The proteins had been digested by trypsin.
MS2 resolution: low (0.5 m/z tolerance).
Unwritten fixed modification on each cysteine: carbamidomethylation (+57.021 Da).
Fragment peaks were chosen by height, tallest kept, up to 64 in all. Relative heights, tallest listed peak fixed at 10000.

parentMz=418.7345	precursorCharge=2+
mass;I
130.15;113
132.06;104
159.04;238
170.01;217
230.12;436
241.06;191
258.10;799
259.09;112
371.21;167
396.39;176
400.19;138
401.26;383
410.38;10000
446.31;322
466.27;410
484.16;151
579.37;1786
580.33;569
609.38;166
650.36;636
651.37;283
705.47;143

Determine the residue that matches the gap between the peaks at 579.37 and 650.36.
The observed gap, 70.99, agrees with the residue mass of alanine (A), 71.04.

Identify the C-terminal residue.
Lysine (K).

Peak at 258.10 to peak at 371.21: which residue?
The residue matching the gap of 113.11 is leucine or isoleucine (L/I), residue mass 113.08.

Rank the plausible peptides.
{"WALFTAK": 0.95}

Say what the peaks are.
  230.12 a2
  258.10 b2
  371.21 b3
  466.27 y4
  579.37 y5
  580.33 y5+i
  650.36 y6
  651.37 y6+i